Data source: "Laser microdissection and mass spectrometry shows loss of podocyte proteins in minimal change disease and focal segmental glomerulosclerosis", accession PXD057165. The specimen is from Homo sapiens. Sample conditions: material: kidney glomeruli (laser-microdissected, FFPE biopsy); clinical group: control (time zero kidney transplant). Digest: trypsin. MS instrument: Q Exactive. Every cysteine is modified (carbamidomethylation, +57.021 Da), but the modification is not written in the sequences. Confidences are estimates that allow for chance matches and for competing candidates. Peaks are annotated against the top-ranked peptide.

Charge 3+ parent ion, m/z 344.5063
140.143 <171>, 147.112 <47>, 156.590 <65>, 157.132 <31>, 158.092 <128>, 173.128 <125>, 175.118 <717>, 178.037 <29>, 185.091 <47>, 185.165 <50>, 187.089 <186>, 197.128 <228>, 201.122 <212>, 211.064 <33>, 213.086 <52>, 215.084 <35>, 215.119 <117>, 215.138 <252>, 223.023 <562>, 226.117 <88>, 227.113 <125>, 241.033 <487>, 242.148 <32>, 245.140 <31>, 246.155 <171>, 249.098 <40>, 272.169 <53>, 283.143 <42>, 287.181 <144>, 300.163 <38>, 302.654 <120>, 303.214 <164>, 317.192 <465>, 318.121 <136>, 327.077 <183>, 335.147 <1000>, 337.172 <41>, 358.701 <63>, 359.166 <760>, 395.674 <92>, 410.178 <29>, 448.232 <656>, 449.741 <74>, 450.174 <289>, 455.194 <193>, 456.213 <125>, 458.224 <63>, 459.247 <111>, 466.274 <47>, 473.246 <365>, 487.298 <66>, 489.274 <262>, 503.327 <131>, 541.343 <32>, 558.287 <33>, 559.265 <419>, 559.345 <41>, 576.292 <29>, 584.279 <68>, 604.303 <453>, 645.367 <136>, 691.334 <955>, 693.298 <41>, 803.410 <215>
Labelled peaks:
y1-17 158.092
y1 175.118
b2-17 227.113
y2-17 318.121
y2 335.147
y5(2+) 337.172
b3 359.166
y3 448.232
b4 456.213
y4-17 559.265
y4 576.292
b5 584.279
Assignment: SRDPQLCR (confidence 0.99)
PTMs: only the fixed ones
Precursor mass error: -0.7 ppm
Share of listed intensity explained: 34%
Protein match: Nuclear protein localization protein 4 homolog (NPLOC4, Q8TAT6)
Protein's organism: Homo sapiens
Neutral mass: 1030.497 Da